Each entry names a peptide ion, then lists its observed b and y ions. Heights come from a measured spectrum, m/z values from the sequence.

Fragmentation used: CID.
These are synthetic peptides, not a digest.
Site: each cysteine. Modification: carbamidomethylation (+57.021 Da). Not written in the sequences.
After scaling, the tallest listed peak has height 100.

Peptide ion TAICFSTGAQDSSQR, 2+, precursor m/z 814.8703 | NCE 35
```text
286.176=4 (b3)
303.178=7 (y2)
390.210=16 (y3)
446.207=12 (b4)
477.242=31 (y4)
592.269=43 (y5)
593.275=27 (b5)
672.286=73 (y12^2+)
680.307=9 (b6)
720.327=59 (y6)
728.828=74 (y13^2+)
764.346=5 (y14^2+)
781.355=15 (b7)
791.364=36 (y7)
838.376=5 (b8)
848.386=100 (y8)
909.413=18 (b9)
949.433=57 (y9)
1036.465=98 (y10)
1037.472=40 (b10)
1152.499=21 (b11)
1183.534=56 (y11)
1239.531=11 (b12)
1326.563=7 (b13)
1343.564=31 (y12)
1454.622=8 (b14)
1456.649=3 (y13)
```

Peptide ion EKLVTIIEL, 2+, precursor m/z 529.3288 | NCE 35
```text
258.145=5 (b2)
261.145=32 (y2)
286.176=1 (b5^2+)
342.718=2 (b6^2+)
371.229=6 (b3)
374.229=64 (y3)
399.260=6 (b7^2+)
463.781=55 (b8^2+)
470.297=65 (b4)
487.313=32 (y4)
571.345=12 (b5)
588.360=100 (y5)
684.429=42 (b6)
687.429=8 (y6)
797.513=73 (b7)
800.513=11 (y7)
926.556=45 (b8)
928.608=2 (y8)
```

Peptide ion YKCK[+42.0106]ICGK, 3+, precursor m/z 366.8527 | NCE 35
```text
147.113=7 (y1)
182.586=1 (y3^2+)
204.134=6 (y2)
239.128=2 (y4^2+)
292.166=4 (b2)
311.655=20 (b4^2+)
324.181=5 (y5^2+)
404.196=25 (y6^2+)
448.212=2 (b6^2+)
452.196=4 (b3)
468.244=100 (y7^2+)
476.723=2 (b7^2+)
477.249=25 (y4)
622.302=10 (b4)
735.386=1 (b5)
807.385=2 (y6)
```

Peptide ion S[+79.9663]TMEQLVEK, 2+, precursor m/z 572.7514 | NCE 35
```text
269.053=14 (b2)
276.155=55 (y2)
308.687=4 (y5^2+)
373.208=7 (y6^2+)
375.224=51 (y3)
400.094=32 (b3)
438.728=56 (y7^2+)
488.308=72 (y4)
489.252=20 (y8^2+)
529.136=48 (b4)
616.366=68 (y5)
657.195=26 (b5)
745.409=100 (y6)
770.279=21 (b6)
869.347=34 (b7)
876.450=24 (y7)
977.497=5 (y8)
998.390=13 (b8)
```

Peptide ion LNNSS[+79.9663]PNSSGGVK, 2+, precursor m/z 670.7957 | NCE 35
```text
228.134=22 (b2)
246.181=2 (y2)
267.648=1 (y6^2+)
303.203=4 (y3)
324.669=3 (y7^2+)
342.177=17 (b3)
360.224=12 (y4)
373.196=4 (y8^2+)
429.209=73 (b4)
447.256=15 (y5)
456.695=4 (y9^2+)
500.211=3 (y10^2+)
534.288=21 (y6)
557.232=34 (y11^2+)
596.208=22 (b5)
614.254=28 (y12^2+)
648.331=32 (y7)
745.384=97 (y8)
807.303=6 (b7)
894.335=11 (b8)
912.382=100 (y9)
981.367=5 (b9)
999.414=25 (y10)
1038.389=3 (b10)
1095.410=1 (b11)
1113.457=32 (y11)
1194.479=33 (b12)
1227.500=1 (y12)
```

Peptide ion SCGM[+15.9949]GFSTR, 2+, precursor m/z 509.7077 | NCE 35
```text
175.119=2 (y1)
248.070=23 (b2)
276.167=5 (y2)
305.091=5 (b3)
363.199=26 (y3)
386.176=1 (y7^2+)
452.127=12 (b4)
466.192=18 (y8^2+)
567.289=30 (y5)
656.217=8 (b6)
714.324=10 (y6)
743.249=1 (b7)
771.345=100 (y7)
```

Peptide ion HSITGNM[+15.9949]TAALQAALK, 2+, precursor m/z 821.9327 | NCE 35
```text
260.197=6 (y2)
331.234=12 (y3)
338.182=18 (b3)
402.271=24 (y4)
439.230=12 (b4)
500.729=12 (b10^2+)
517.289=6 (y10^2+)
530.330=29 (y5)
557.271=12 (b11^2+)
574.311=12 (y11^2+)
610.294=18 (b6)
621.301=18 (b12^2+)
643.414=41 (y6)
653.345=18 (y13^2+)
656.819=71 (b13^2+)
692.338=35 (b14^2+)
709.887=18 (y14^2+)
714.451=47 (y7)
748.880=12 (b15^2+)
753.403=29 (y15^2+)
757.330=53 (b7)
785.488=59 (y8)
858.377=12 (b8)
886.536=29 (y9)
929.415=24 (b9)
1000.452=41 (b10)
1033.571=18 (y10)
1113.536=41 (b11)
1147.614=18 (y11)
1204.635=65 (y12)
1241.594=53 (b12)
1305.683=100 (y13)
1312.631=24 (b13)
1383.669=29 (b14)
1418.767=65 (y14)
1496.753=29 (b15)
1505.799=18 (y15)
```

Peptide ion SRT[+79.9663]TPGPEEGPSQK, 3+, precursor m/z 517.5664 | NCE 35
```text
230.132=2 (y4^2+)
244.140=2 (b2)
258.642=4 (y5^2+)
263.605=1 (b4^2+)
275.171=3 (y2)
323.164=2 (y6^2+)
340.642=14 (b6^2+)
362.203=5 (y3)
387.685=1 (y7^2+)
389.168=3 (b7^2+)
436.211=100 (y8^2+)
453.689=22 (b8^2+)
459.256=18 (y4)
464.722=18 (y9^2+)
526.202=6 (b4)
546.721=13 (b10^2+)
595.248=1 (b11^2+)
638.764=2 (b12^2+)
645.320=31 (y6)
654.279=7 (y12^2+)
680.276=55 (b6)
702.793=8 (b13^2+)
774.363=6 (y7)
871.416=12 (y8)
906.372=2 (b8)
928.437=1 (y9)
```

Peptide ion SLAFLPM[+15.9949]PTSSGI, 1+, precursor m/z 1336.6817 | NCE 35
```text
532.313=1 (b5)
561.288=17 (y6)
629.366=1 (b6)
708.323=2 (y7)
776.401=10 (b7)
805.376=100 (y8)
918.460=21 (y9)
974.502=4 (b9)
1061.534=6 (b10)
1065.529=10 (y10)
1136.566=10 (y11)
1148.566=15 (b11)
1205.587=6 (b12)
```

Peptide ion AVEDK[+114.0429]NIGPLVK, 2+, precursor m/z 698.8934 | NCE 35
```text
246.181=6 (y2)
300.155=2 (b3)
313.715=1 (y6^2+)
359.265=2 (y3)
415.182=5 (b4)
456.318=42 (y4)
471.238=1 (b8^2+)
491.806=10 (y8^2+)
513.340=100 (y5)
519.764=1 (b9^2+)
549.319=19 (y9^2+)
576.306=7 (b10^2+)
613.841=38 (y10^2+)
626.424=28 (y6)
657.320=13 (b5)
663.375=7 (y11^2+)
740.466=34 (y7)
771.363=9 (b6)
884.447=46 (b7)
941.469=22 (b8)
982.604=18 (y8)
1097.631=20 (y9)
1151.605=8 (b10)
1226.674=12 (y10)
1250.674=23 (b11)
```